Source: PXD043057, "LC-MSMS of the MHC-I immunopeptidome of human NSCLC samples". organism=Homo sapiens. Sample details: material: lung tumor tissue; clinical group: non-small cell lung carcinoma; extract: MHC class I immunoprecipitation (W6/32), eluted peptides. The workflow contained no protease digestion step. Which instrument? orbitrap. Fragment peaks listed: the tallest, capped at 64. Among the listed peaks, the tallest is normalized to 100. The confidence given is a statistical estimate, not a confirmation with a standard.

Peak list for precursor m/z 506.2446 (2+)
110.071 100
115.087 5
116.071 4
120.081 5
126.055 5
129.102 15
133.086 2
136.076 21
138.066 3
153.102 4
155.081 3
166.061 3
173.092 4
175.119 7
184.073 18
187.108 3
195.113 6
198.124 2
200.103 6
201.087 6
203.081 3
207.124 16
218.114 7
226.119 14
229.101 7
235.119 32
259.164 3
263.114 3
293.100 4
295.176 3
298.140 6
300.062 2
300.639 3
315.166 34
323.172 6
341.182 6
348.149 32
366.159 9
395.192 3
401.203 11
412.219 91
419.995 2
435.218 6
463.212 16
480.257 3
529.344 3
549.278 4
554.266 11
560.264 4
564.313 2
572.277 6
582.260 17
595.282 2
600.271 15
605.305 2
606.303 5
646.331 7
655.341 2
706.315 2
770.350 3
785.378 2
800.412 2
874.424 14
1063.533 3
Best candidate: HPMPHPPQA, probability 0.99
Calculated monoisotopic mass: 1010.4756 Da | Precursor error: -1.0 ppm | Explained intensity: 72% | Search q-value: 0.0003 | Order not fixed by the main ion series: Q8-A9
What each peak is: 110.071 (Imm-H), 412.219 (y(4)), 315.166 (y(3)), 348.149 (b(3)-H2O), 235.119 (b(2)), 582.260 (b(5)-H2O), 207.124 (a(2)), 463.212 (b(4)), 600.271 (b(5)), 226.119 (PQ internal), 874.424 (y(8)), 366.159 (b(3)), 218.114 (y(2)), 646.331 (y(6)), 229.101 (PM internal), 195.113 (PP internal), 200.103 (y(2)-H2O), 298.140 (y(3)-NH3), 201.087 (y(2)-NH3), 323.172 (PPQ internal), 435.218 (a(4)), 572.277 (a(5)), 549.278 (y(5)), 560.264 (PMPHP internal), 300.639 (b(5)^2+), 395.192 (y(4)-NH3), 198.124 (PQ-CO internal)